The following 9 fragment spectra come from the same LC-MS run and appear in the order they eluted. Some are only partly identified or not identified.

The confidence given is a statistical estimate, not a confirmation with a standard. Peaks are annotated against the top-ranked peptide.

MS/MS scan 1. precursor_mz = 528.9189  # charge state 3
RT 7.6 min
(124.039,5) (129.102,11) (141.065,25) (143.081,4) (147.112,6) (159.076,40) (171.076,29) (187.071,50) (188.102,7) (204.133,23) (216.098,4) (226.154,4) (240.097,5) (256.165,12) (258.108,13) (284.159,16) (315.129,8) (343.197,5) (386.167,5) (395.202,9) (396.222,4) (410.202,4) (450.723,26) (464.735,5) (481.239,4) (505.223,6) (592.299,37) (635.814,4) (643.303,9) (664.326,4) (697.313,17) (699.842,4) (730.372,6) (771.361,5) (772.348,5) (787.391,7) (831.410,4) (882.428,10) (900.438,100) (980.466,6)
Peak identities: y1-H2O at 129.102; P[Oxidation]G-CO internal at 143.081; y1 at 147.112; a2 at 159.076; P[Oxidation]G internal at 171.076; b2 at 187.071; y2 at 204.133; AGS internal at 216.098; PK internal at 226.154; b3-H2O at 240.097; b3 at 258.108; P[Oxidation]GI internal at 284.159; b4 at 315.129; P[Oxidation]GPK internal at 396.222; y9²⁺ at 450.723; y5 at 505.223; y12²⁺ at 592.299; y13²⁺ at 635.814; y14²⁺ at 664.326; y15²⁺ at 699.842; y7 at 730.372; y8 at 787.391; y9-H2O at 882.428; y9 at 900.438
Likeliest peptide: GEAGSP[Oxidation]GIP[Oxidation]GPKGEDGK
P(correct): 70%

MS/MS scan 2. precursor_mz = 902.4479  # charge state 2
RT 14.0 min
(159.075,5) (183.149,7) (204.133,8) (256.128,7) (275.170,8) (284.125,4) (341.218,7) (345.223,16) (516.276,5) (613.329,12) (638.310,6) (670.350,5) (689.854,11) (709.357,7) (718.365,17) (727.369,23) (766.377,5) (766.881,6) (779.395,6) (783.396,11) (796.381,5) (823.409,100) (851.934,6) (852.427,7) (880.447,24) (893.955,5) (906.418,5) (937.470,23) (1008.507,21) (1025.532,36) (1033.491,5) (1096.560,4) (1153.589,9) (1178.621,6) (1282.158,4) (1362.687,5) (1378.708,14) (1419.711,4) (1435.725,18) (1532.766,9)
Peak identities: b2 at 159.075; y2 at 204.133; b3 at 256.128; y3 at 275.170; P[Oxidation]GP[Oxidation] internal at 284.125; y6 at 516.276; y7 at 613.329; y8 at 670.350; y16²⁺ at 689.854; y17-H2O²⁺ at 709.357; y17²⁺ at 718.365; y9-NH3 at 766.377; y9 at 783.396; b9 at 796.381; y19²⁺ at 823.409; y10 at 880.447; y11 at 937.470; y12 at 1008.507; y14 at 1178.621; y17 at 1435.725
Likeliest peptide: TGPP[Oxidation]GP[Oxidation]SGIAGPP[Oxidation]GPP[Oxidation]GAAGK
P(correct): 30%
Competing matches: TGP[Oxidation]P[Oxidation]GPSGIAGPP[Oxidation]GPP[Oxidation]GAAGK - 25%; TGP[Oxidation]PGP[Oxidation]SGIAGPP[Oxidation]GPP[Oxidation]GAAGK - 20%

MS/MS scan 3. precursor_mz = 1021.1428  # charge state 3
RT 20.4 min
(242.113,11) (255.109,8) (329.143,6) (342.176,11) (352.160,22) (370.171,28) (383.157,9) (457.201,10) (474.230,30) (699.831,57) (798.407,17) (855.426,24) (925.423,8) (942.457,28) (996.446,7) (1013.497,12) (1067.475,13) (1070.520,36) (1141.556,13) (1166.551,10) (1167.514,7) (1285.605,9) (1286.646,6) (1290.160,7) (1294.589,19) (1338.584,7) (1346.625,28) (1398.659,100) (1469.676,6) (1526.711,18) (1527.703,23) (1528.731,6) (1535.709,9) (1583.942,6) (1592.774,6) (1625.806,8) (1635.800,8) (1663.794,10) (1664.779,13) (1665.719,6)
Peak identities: b3 at 242.113; SGAP[Oxidation] internal at 329.143; y7-H2O²⁺ at 342.176; b5-H2O at 352.160; b5 at 370.171; P[Oxidation]GPD internal at 383.157; y4-NH3 at 457.201; y4 at 474.230; y16²⁺ at 699.831; y8 at 798.407; y9 at 855.426; y10-NH3 at 925.423; y10 at 942.457; b24²⁺ at 996.446; y11 at 1013.497; y12 at 1070.520; y13 at 1141.556; y15 at 1285.605; b32²⁺ at 1294.589; y31²⁺ at 1346.625; y16 at 1398.659; y17 at 1469.676; y18 at 1526.711; y18 isotope at 1527.703; b18 at 1535.709
Likeliest peptide: GPSGAP[Oxidation]GPDGNKGEAGAVGAP[Oxidation]GSAGASGPGGLP[Oxidation]GER
P(correct): 30%

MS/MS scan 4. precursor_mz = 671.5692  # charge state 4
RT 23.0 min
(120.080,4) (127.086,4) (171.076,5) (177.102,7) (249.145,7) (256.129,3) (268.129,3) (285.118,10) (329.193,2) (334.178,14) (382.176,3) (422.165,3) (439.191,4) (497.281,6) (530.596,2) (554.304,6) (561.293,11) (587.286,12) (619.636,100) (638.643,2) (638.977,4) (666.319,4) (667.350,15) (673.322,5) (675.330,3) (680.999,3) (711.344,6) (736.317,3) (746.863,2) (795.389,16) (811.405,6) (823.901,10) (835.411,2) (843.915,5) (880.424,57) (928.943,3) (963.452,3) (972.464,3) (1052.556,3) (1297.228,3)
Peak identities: imm. F at 120.080; a2 at 177.102; y5²⁺ at 249.145; P[Oxidation]GP internal at 268.129; GNP[Oxidation] internal at 285.118; y3 at 329.193; y7²⁺ at 334.178; PGNP[Oxidation]G internal at 439.191; y5 at 497.281; y6 at 554.304; y7 at 667.350; y23³⁺ at 680.999; y9 at 811.405; y19-NH3²⁺ at 835.411; y19²⁺ at 843.915; y22²⁺ at 972.464
Likeliest peptide: GFPGNP[Oxidation]GPP[Oxidation]GSP[Oxidation]GAAGHQGAIGSP[Oxidation]GPAGPR
P(correct): 15%
Competing matches: GFP[Oxidation]GNPGPP[Oxidation]GSP[Oxidation]GAAGHQGAIGSP[Oxidation]GPAGPR - 15%

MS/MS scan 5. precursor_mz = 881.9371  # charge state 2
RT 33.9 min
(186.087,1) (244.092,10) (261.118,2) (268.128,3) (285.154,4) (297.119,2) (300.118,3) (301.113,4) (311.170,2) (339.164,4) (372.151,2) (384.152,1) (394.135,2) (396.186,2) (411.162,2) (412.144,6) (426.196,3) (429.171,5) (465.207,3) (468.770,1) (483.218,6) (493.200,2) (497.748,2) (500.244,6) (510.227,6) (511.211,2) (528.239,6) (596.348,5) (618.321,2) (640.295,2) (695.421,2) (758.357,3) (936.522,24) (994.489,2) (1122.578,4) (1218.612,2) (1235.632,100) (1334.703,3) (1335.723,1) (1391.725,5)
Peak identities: QG internal at 186.087; b3 at 244.092; QGV internal at 285.154; P[Oxidation]GE internal at 300.118; GDQ internal at 301.113; b4 at 372.151; b5-H2O at 411.162; b5-NH3 at 412.144; b5 at 429.171; y10²⁺ at 468.770; a6 at 500.244; b6-H2O at 510.227; b6-NH3 at 511.211; b6 at 528.239; y6 at 596.348; y13²⁺ at 618.321; y7 at 695.421; y10 at 936.522; y12 at 1122.578; y13-NH3 at 1218.612; y13 at 1235.632; y14 at 1334.703; y15 at 1391.725
Likeliest peptide: AGDQGVP[Oxidation]GEP[Oxidation]GAVGPLGPR
P(correct): 40%

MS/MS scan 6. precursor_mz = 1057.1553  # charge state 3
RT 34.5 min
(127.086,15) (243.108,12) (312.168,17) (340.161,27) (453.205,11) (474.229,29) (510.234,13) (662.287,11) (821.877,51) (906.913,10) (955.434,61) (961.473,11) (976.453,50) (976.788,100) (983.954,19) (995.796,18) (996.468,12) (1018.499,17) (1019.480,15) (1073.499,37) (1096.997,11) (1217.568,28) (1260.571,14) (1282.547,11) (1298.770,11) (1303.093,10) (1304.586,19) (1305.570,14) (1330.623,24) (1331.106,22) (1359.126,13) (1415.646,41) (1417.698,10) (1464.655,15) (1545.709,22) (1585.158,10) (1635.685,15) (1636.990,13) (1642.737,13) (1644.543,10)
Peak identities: b4 at 243.108; a5 at 312.168; b5 at 340.161; b6 at 453.205; y4 at 474.229; b7 at 510.234; y6 at 662.287; y17²⁺ at 821.877; y19²⁺ at 906.913; y20²⁺ at 955.434; y21²⁺ at 983.954; b25-H2O²⁺ at 996.468; y22²⁺ at 1019.480; y10 at 1073.499; b27-NH3²⁺ at 1096.997; y12 at 1217.568; y13 at 1304.586; y29²⁺ at 1330.623; y30²⁺ at 1359.126; y31²⁺ at 1415.646; y16 at 1545.709; y17 at 1642.737
Likeliest peptide: GGAGPP[Oxidation]GPEGGKGPAGPP[Oxidation]GPP[Oxidation]GASGSP[Oxidation]GLQGMP[Oxidation]GER
P(correct): 40%

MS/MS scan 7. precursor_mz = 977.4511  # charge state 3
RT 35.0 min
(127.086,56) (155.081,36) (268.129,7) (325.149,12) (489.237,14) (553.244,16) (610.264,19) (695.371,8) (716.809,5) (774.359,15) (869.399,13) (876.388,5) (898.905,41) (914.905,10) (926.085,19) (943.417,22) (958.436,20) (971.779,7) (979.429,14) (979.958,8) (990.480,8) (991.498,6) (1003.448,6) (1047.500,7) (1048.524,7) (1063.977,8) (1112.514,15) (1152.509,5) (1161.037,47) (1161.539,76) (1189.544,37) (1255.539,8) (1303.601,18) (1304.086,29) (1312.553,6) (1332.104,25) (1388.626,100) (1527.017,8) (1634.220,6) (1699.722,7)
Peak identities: a2 at 127.086; b2 at 155.081; b3 at 268.129; b4 at 325.149; y5 at 489.237; b6 at 553.244; b7 at 610.264; y19²⁺ at 914.905; y30³⁺ at 926.085; y20²⁺ at 943.417; y31³⁺ at 958.436; precursor-NH3³⁺ at 971.779; y11 at 1003.448; y23²⁺ at 1063.977; y24²⁺ at 1112.514; y25-NH3²⁺ at 1152.509; y25²⁺ at 1161.037; y25²⁺ isotope at 1161.539; y26²⁺ at 1189.544; y28²⁺ at 1303.601; y29²⁺ at 1332.104; y30²⁺ at 1388.626
Likeliest peptide: GPP[Oxidation]GPMGPPGLAGPP[Oxidation]GESGREGSP[Oxidation]GAEGSP[Oxidation]GR
P(correct): 35%

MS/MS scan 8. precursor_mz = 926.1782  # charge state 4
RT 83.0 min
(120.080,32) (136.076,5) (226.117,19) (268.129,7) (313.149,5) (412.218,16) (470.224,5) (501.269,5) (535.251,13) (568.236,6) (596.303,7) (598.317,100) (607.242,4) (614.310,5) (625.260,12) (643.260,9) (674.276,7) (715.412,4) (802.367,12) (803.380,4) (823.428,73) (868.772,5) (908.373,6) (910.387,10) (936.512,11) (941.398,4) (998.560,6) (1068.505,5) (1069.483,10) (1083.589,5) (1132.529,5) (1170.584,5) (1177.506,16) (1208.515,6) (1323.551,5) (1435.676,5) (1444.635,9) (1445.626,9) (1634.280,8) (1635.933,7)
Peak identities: imm. F at 120.080; imm. Y at 136.076; PQ internal at 226.117; GPP[Oxidation] internal at 268.129; SGPA internal at 313.149; y7²⁺ at 412.218; y4 at 501.269; PP[Oxidation]GP[Oxidation]PG internal at 535.251; b7-H2O at 568.236; y5 at 598.317; b8-H2O at 625.260; b8 at 643.260; y7 at 823.428; b11 at 910.387; y8 at 936.512; y9 at 1083.589; b14 at 1177.506; b17 at 1444.635
Likeliest peptide: TGDSGPAGPP[Oxidation]GP[Oxidation]PGP[Oxidation]PGP[Oxidation]PGPPSGGYDFSFLPQPPQEK
P(correct): 5%
Competing matches: TGDSGPAGP[Oxidation]PGPP[Oxidation]GP[Oxidation]PGP[Oxidation]PGPPSGGYDFSFLPQPPQEK - 5%; TGDSGPAGP[Oxidation]PGP[Oxidation]PGPP[Oxidation]GP[Oxidation]PGPPSGGYDFSFLPQPPQEK - 5%; TGDSGPAGP[Oxidation]PGP[Oxidation]PGP[Oxidation]PGPP[Oxidation]GPPSGGYDFSFLPQPPQEK - 5%

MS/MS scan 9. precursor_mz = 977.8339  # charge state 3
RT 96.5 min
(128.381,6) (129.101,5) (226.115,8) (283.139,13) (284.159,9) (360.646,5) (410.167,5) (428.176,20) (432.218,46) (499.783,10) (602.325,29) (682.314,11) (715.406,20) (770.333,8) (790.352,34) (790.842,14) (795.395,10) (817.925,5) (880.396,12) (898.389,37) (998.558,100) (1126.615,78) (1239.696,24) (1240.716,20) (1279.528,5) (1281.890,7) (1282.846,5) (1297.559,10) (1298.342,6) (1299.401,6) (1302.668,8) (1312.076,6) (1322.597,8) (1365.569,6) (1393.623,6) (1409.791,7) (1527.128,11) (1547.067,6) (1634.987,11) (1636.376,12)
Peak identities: GPQ internal at 283.139; P[Oxidation]GI internal at 284.159; b5-H2O at 410.167; b5 at 428.176; y4 at 432.218; y10²⁺ at 499.783; y6 at 602.325; y7 at 715.406; b9 at 770.333; b11 at 898.389; y10 at 998.558; y12 at 1126.615; y13 at 1239.696; b16 at 1297.559
Likeliest peptide: GPSGEP[Oxidation]GTAGAP[Oxidation]GTAGPQGLLGAP[Oxidation]GILGLP[Oxidation]GSR
P(correct): 35%

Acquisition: Digestion: trypsin. The mass spectrometer was LTQ Orbitrap Velos.